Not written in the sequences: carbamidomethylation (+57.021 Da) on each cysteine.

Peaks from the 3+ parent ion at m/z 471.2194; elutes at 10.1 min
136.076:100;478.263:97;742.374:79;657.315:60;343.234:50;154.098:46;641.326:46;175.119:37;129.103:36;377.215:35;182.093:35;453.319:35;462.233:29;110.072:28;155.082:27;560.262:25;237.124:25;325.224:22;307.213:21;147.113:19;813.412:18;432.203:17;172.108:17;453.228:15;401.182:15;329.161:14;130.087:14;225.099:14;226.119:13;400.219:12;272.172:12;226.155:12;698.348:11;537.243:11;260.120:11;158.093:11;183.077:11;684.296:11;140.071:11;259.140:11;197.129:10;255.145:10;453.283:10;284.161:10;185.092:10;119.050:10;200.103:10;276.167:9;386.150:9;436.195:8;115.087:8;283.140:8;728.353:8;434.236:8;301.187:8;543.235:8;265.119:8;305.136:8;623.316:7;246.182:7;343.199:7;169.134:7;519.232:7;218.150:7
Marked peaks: 175.119 -> y1 | 272.172 -> y2 | 432.203 -> y3 | 560.262 -> y4 | 657.315 -> y5 | 329.161 -> y5^2 | 728.353 -> y6 | 225.099 -> b2 | 684.296 -> b6 | 158.093 -> y1-NH3 | 255.145 -> y2-NH3 | 543.235 -> y4-NH3 | 436.195 -> b4-H2O | 537.243 -> b5-H2O | 386.150 -> int. PQC | 110.072 -> imm. H
Sequence: HSQTTEAPQCPR
Probability: 0.99
Modifications: only the fixed ones; Molecular formula: C56H90N20O21S; Error: +3.8 ppm; Matched intensity: 22%; Protein: Collagen IV NC1 domain-containing protein (Col4a5, Q8BNS7); Protein positions: 581-592; Order taken from the database: H1-S2, Q3-E6
Looks chimeric with: QATYTTTR (2+, m/z 471.24): 200.103 -> b2 | 276.167 -> y2 | 377.215 -> y3 | 478.263 -> y4 | 641.326 -> y5 | 742.374 -> y6 | 813.412 -> y7

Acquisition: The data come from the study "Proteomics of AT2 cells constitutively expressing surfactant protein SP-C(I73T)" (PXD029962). The material is from Mus musculus. Recorded for this sample: strain: C57BL/6J; material: isolated lung alveolar type 2 cells; genotype: Sftpc I73T knock-in (I73T/CreERT). Enzyme: trypsin. Fragmentation was carried out by HCD, with Q Exactive HF as the instrument.